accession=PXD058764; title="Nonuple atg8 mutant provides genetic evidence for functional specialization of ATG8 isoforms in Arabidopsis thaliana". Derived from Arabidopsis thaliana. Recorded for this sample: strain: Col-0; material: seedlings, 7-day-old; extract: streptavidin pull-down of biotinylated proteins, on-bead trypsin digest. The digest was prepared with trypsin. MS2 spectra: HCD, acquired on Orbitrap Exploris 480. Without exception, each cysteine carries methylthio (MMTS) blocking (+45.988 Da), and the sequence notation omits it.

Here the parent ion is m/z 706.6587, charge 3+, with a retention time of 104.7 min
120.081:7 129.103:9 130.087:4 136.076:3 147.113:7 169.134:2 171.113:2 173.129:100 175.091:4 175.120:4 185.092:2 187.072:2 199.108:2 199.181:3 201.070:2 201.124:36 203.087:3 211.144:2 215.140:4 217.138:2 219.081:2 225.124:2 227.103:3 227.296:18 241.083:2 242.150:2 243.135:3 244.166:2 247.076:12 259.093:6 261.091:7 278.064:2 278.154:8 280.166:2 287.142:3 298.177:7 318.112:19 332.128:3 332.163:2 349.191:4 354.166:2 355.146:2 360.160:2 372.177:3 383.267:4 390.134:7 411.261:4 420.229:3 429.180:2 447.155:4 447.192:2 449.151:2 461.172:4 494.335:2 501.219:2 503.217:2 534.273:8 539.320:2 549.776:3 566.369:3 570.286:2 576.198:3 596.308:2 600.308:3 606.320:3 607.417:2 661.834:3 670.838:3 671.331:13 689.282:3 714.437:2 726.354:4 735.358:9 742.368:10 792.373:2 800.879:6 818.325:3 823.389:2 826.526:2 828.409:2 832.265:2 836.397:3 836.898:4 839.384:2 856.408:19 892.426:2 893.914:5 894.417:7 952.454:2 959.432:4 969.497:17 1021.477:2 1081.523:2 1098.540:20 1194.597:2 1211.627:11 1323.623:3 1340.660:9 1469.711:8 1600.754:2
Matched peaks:
ion	m/z
y1	147.113
y2	278.154
y3	349.191
y4	420.229
y5	534.273
y6	671.331
y7	742.368
y8	856.408
y9	969.497
y10	1098.540
y10++	549.776
y11	1211.627
y11++	606.320
y12	1340.660
y12++	670.838
y13	1469.711
y13++	735.358
y14	1600.754
y14++	800.879
y15++	836.397
y16++	893.914
y17++	959.432
b2	201.124
b3	332.163
b4	447.192
y1-H2O	129.103
y1-NH3	130.087
y8-NH3	839.384
y11-NH3	1194.597
y12-H2O++	661.834
y13-H2O++	726.354
y14-NH3++	792.373
b4-H2O	429.180
a2	173.129
AM-CO internal	175.091
DA internal	187.072
AM internal	203.087
EL-CO internal	215.140
MD-CO internal	219.081
EL-H2O internal	225.124
EE-H2O internal	241.083
EL internal	243.135
MD internal	247.076
EE internal	259.093
ME internal	261.091
MDA internal	318.112
AME internal	332.128
EEL-H2O internal	354.166
LMD internal	360.160
EEL internal	372.177
MEE internal	390.134
DAME internal	447.155
MDAM internal	449.151
AMEE internal	461.172
EELE internal	501.219
MEEL internal	503.217
y15++ isotope	836.898
y16++ isotope	894.417
Likeliest peptide: SLMDAMEELELNAHNAAMK
Confidence: 99%
Other candidates: none
Formula: C87H144N24O31S3 | Precursor error: -2.3 ppm | Explained intensity: 78% | Measured neutral mass: 2116.954 Da | Residues the ladder does not order: S1-L2